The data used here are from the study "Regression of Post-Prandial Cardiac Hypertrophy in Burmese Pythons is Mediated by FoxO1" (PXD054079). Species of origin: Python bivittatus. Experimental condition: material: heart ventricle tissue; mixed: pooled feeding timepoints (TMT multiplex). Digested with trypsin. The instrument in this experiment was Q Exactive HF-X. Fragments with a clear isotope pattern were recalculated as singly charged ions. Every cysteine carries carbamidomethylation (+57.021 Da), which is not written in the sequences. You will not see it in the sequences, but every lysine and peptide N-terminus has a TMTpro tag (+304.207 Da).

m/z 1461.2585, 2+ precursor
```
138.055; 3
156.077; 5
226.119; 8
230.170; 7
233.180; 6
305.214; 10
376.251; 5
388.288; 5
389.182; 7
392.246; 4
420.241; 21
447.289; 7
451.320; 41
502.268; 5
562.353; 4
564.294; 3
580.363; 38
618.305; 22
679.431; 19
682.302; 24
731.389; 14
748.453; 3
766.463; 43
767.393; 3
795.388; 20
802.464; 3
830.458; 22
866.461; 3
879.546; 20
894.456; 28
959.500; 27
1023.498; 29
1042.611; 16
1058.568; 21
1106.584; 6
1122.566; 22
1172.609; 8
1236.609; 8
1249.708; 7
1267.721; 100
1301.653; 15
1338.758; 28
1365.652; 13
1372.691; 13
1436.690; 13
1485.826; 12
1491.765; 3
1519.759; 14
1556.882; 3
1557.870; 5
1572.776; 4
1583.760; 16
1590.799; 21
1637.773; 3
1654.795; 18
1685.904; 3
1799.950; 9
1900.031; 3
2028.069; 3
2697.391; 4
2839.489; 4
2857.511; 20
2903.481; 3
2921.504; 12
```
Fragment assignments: y1+ at 451.320 | y2+ at 580.363 | y3+ at 679.431 | y4+ at 766.463 | y5+ at 879.546 | y6+ at 1042.611 | y8+ at 1267.721 | y9+ at 1338.758 | y10+ at 1485.826 | y12+ at 1685.904 | y13+ at 1799.950 | y15+ at 2028.069 | b1+ at 420.241 | b3+ at 682.302 | b4+ at 795.388 | b5+ at 894.456 | b6+ at 1023.498 | b7+ at 1122.566 | b8+ at 1236.609 | b9+ at 1365.652 | b10+ at 1436.690 | b11+ at 1583.760 | b12+ at 1654.795 | y2-H2O+ at 562.353 | y4-H2O+ at 748.453 | y8-H2O+ at 1249.708 | b3-CH4SO+ at 618.305 | b4-CH4SO+ at 731.389 | b5-CH4SO+ at 830.458 | b6-CH4SO+ at 959.500 | b7-CH4SO+ at 1058.568 | b8-CH4SO+ at 1172.609 | b9-CH4SO+ at 1301.653 | b10-CH4SO+ at 1372.691 | b11-CH4SO+ at 1519.759 | b12-CH4SO+ at 1590.799 | b12-NH3+ at 1637.773 | a1+ at 392.246 | a4+ at 767.393 | a5+ at 866.461 | prec+ at 2921.504 | internal-PQ at 226.119 | internal-PQY at 389.182 | internal-PQYL at 502.268 | intact tag at 305.214
ID: DM(+15.99)DLVEVNEAFAPQYLSVEK [99%]
Formula: C118[13C]14H207N25[15N]4O42S | Mass error: -0.0 ppm | Matched intensity: 89% | Bonds covered: 17 of 19 | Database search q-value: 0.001 | Protein's organism: Python bivittatus | Precursor neutral mass: 2920.502 Da | Order taken from the database: M2-D3, P13-Q14